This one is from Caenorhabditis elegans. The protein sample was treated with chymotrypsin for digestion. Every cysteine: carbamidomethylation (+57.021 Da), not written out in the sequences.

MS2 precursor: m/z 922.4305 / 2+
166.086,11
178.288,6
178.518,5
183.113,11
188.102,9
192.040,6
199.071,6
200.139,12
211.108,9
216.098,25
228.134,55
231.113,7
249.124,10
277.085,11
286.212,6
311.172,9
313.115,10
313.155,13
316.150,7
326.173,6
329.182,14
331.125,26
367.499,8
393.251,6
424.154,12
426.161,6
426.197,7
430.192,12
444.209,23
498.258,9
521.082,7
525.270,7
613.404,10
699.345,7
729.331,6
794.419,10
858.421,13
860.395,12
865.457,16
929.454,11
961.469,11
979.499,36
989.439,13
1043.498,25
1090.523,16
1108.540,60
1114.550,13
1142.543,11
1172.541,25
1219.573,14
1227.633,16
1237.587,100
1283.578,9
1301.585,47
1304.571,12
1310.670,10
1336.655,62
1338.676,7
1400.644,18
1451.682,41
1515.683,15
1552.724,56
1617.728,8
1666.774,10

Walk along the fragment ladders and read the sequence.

Precursor: m/z 922.4305; charge: 2+; neutral mass: 1842.846 Da.

y ladder from the C-terminus, baseline water + proton = 19.018:
y1 166.086: +147.068 = F
y2 313.155: +147.069 = F
y? 858.421: +545.266 = a gap, left open
y? 929.454: +71.033 = A
y? 1043.498: +114.044 = N
y? 1172.541: +129.043 = E
y? 1301.585: +129.044 = E
y? 1400.644: +99.059 = V
y? 1515.683: +115.039 = D
From the final y ion to the whole peptide (MH+): 328.17 = a gap, left open

b series, N-terminal residue first, counted from a proton (1.007):
b2 228.134: +227.127 = tentatively A + R, or L/I + N, or Q + V, order unknown
b3 329.182: +101.048 = T
b4 444.209: +115.027 = D
b? 1142.543: +698.334 = a gap, left open

Between the cleavages of b 1142.543 and y 858.421, by the precursor mass: 156.10 = R
Between the cleavages of b 1142.543 and y 313.155, by the precursor mass: 389.16 = a gap, left open

These steps get as far as [227.127]TDVEENAR[389.16]FF, leaving the gaps open.

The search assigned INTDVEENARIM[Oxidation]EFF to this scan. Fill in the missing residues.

IN weighs 227.127, for the gap of 227.127.
IM[Oxidation]E weighs 389.162, for the gap of 389.16.
Its calculated mass is 1842.846 Da, and the precursor gives 1842.846.

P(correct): 99%
Annotation:
mz,ion
1237.587,y10-CH4SO
1336.655,y11-CH4SO
1108.540,y9-CH4SO
1552.724,y13-CH4SO
228.134,b2
1301.585,y10
1451.682,y12-CH4SO
979.499,y8-CH4SO
331.125,NTD internal
1043.498,y8
1172.541,y9
444.209,b4
1400.644,y11
865.457,y7-CH4SO
1515.683,y12
329.182,b3
313.155,y2
858.421,y6
1114.550,a10
430.192,NTDV internal
200.139,a2
424.154,M[Oxidation]EF internal
1142.543,b10
929.454,y7
166.086,y1
1666.774,y14-CH4SO
794.419,y6-CH4SO
313.115,NTD-H2O internal
211.108,b2-NH3
1283.578,y10-H2O
311.172,b3-H2O
316.150,TDV internal
426.197,b4-H2O
525.270,b5-H2O